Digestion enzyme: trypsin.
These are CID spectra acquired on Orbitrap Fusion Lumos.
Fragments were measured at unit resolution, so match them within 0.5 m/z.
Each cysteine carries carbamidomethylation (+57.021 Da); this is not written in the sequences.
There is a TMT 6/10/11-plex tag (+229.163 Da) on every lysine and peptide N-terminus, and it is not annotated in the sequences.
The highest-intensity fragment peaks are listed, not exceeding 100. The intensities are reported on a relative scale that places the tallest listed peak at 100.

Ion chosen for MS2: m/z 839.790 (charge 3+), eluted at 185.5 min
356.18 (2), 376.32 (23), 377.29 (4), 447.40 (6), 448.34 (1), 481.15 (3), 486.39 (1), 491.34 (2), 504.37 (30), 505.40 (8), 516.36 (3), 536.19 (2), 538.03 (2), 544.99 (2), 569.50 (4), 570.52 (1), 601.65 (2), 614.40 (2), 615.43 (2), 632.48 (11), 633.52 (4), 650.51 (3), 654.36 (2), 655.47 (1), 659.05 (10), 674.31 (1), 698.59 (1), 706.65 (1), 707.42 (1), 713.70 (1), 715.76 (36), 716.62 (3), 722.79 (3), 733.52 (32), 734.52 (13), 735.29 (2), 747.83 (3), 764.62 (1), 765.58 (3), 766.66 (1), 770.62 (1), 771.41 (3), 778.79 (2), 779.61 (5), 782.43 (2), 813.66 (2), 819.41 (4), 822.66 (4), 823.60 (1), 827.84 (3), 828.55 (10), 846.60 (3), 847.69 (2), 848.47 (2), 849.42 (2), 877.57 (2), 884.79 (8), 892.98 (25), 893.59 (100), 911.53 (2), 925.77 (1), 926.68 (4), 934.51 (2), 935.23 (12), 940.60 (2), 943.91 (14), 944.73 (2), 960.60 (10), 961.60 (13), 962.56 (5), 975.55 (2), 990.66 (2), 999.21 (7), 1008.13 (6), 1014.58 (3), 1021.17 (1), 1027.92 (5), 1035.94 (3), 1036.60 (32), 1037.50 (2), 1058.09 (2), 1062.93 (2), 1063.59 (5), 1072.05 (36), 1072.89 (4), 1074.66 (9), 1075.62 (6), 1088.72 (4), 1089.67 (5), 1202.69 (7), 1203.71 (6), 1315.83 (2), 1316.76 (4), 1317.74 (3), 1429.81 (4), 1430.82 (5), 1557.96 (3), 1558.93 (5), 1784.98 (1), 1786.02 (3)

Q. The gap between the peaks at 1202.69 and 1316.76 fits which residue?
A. Observed 114.07, residue mass 114.04, matched to asparagine (N).

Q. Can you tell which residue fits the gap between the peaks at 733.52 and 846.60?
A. A difference of 113.08 is observed; it matches leucine or isoleucine (L/I), residue mass 113.08.

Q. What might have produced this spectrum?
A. SAQGCDLLQNLQNITQGAK (almost certain)

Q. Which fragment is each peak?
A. 376.32 y1 +K, 447.40 y2 +A, 504.37 y3 +G, 632.48 y4 +Q, 733.52 y5 +T, 846.60 y6 +I, 960.60 y7 +N, 1088.72 y8 +Q, 544.99 y8++, 1315.83 y10 +NL, 516.36 b3 +SAQ, 961.60 b7, 1074.66 b8 +L, 1202.69 b9 +Q, 1316.76 b10 +N, 1429.81 b11 +L, 715.76 b11++, 1557.96 b12 +Q, 943.91 b15++ +NIT, 615.43 y4-NH3, 828.55 y6-H2O, 892.98 b14++ or y14++, 377.29 y1 isotope, 448.34 y2 isotope, 505.40 y3 isotope, 633.52 y4 isotope, 734.52 y5 isotope, 847.69 y6 isotope, 962.56 b7 isotope, 1075.62 b8 isotope, 1317.74 b10 isotope, 1430.82 b11 isotope

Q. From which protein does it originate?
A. Nocturnin (NOCT, Q9UK39), residues 298 to 316.

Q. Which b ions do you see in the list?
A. b3, b7, b8, b9, b10, b11, b12 and b15.